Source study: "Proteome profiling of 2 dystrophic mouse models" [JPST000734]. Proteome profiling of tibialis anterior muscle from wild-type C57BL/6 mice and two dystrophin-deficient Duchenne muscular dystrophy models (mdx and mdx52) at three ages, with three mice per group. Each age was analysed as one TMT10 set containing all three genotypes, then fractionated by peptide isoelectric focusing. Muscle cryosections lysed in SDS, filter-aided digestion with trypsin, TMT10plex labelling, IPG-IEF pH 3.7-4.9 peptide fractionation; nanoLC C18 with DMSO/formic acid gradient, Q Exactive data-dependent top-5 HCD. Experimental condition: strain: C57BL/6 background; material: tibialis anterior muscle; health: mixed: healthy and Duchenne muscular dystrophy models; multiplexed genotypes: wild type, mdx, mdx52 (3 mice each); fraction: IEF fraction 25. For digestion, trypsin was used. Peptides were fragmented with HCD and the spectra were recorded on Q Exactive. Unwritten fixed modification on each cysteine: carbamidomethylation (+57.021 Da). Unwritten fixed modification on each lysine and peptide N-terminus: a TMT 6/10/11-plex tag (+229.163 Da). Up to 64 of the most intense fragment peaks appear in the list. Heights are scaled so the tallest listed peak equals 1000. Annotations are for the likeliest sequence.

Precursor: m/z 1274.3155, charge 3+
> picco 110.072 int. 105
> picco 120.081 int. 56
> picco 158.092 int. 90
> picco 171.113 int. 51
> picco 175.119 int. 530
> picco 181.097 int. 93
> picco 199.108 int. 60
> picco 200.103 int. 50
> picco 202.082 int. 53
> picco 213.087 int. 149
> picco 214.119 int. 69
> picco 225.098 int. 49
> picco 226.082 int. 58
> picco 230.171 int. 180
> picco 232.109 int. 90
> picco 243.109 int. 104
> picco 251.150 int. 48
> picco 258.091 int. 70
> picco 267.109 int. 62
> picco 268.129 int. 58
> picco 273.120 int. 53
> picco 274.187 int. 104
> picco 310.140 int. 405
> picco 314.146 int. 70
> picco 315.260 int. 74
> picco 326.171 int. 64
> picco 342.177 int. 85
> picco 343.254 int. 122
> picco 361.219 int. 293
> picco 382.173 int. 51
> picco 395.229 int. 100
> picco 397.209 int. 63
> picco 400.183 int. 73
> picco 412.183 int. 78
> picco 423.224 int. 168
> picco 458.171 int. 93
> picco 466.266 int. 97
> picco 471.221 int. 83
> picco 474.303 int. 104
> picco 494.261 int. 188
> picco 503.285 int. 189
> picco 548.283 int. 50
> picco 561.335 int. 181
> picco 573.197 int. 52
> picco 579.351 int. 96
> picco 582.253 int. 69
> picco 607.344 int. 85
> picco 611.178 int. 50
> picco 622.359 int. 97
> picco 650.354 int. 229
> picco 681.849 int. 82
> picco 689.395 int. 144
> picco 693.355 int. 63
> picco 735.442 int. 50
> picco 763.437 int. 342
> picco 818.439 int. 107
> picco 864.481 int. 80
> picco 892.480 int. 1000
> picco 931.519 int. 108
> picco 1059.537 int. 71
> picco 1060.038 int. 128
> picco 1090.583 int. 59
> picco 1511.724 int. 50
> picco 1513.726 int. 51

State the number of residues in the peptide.
A total of 31 residues.

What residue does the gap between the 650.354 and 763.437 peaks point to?
For a gap of 113.083, the match is leucine or isoleucine (L/I), with residue mass 113.084.

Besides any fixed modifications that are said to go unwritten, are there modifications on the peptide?
Negative.

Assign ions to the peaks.
* 175.119 = y1
* 274.187 = y2
* 361.219 = y3
* 474.303 = y4
* 561.335 = y5
* 689.395 = y6
* 818.439 = y7
* 931.519 = y8
* 466.266 = y8 2+
* 1511.724 = y12
* 1059.537 = y18 2+
* 343.254 = b1
* 503.285 = b2
* 650.354 = b3
* 763.437 = b4
* 892.480 = b5
* 1090.583 = b7
* 158.092 = y1-NH3
* 315.260 = a1
* 622.359 = a3
* 735.442 = a4
* 864.481 = a5
* 171.113 = internal PT-CO
* 181.097 = internal PT-H2O
* 199.108 = internal PT
* 200.103 = internal AQ
* 202.082 = internal SN
* 213.087 = internal PD
* 214.119 = internal NV
* 243.109 = internal QN
* 273.120 = internal SNA
* 310.140 = internal PPD
* 314.146 = internal NAQ
* 326.171 = internal PDL
* 342.177 = internal QNV
* 397.209 = internal PDLA
* 400.183 = internal PTSN
* 423.224 = internal PPDL
* 471.221 = internal PTSNA
* 494.261 = internal PPDLA
* 607.344 = internal PPDLAI
* 120.081 = Imm-F
* 230.171 = tag ion
* 1060.038 = y18 2+ M+1

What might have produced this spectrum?
LCFLEPTSNAQNVPPDLAICCFILEQSLSVR (confidence 99%)

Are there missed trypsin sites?
No missed cleavages.